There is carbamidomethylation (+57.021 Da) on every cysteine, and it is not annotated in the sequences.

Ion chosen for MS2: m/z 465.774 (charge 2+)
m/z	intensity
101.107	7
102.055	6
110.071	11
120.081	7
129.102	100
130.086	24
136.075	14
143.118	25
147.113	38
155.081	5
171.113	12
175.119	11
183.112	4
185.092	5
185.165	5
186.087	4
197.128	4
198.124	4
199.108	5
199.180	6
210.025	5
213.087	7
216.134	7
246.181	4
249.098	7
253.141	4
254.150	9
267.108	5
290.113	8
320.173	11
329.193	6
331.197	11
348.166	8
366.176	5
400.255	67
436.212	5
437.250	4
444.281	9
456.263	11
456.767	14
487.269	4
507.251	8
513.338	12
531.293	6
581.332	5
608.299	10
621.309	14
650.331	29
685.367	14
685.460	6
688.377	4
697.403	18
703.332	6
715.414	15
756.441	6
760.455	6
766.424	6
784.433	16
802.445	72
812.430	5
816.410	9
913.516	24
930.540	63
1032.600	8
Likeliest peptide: KSW(ox)LPGVK
Estimated confidence: 0.45
Other candidates: KSW(ox)IPGVK (0.45)
The I/L forms fit the peaks equally well.
Measured neutral mass: 929.533 Da
What each peak is (top candidate):
- a1, 101.107
- y1-H2O, 129.102
- y1-NH3, 130.086
- y1, 147.113
- b2-H2O, 198.124
- b2-NH3, 199.108
- b2, 216.134
- y2, 246.181
- internal-PGV, 254.150
- y4, 400.255
- precursor-H2O++, 456.767
- y5, 513.338
- b4, 531.293
- b6, 685.367
- y6, 715.414
- a7, 756.441
- b7-H2O, 766.424
- b7, 784.433
- y7, 802.445
- precursor, 930.540

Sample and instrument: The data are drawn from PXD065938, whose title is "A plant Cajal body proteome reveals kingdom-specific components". The sample was prepared from Nicotiana benthamiana. The enzyme used for digestion was trypsin. Note that fragments of known charge are reported as if singly charged.